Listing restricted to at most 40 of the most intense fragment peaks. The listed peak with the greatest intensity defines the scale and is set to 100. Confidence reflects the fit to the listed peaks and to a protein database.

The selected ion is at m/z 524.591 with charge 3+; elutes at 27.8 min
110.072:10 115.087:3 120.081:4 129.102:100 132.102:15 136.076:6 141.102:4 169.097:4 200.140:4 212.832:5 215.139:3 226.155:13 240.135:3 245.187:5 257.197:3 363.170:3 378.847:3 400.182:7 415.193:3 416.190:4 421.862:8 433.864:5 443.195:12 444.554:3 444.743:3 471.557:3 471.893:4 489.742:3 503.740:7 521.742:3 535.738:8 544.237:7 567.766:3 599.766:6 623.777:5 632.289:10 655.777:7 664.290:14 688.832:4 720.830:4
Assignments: y1 = 132.102; y2 = 245.187; b3 = 415.193; b4 = 544.237; b8²⁺ = 535.738; b9²⁺ = 599.766; b10²⁺ = 664.290; b11²⁺ = 720.830; b10-NH3²⁺ = 655.777; imm(H) = 110.072
Ranked matches:
#1 REEEM(+15.99)KNHQEIL, 0.99
Chemical formula: C64H106N20O24S
Theoretical neutral mass: 1570.7410 Da
Cleavages seen: 6 of 11
Protein's organism: Homo sapiens
Residues whose order the peaks leave open: R1-E3, M5-H8

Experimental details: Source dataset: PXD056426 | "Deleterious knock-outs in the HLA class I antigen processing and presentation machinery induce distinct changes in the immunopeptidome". Biological source: Homo sapiens. Recorded for this sample: strain: HAP1; material: cultured cells; extract: HLA class I immunopeptides (W6/32 immunoprecipitation). Proteolytic digestion was not part of the sample preparation. How were the spectra acquired? On Q Exactive HF, using HCD.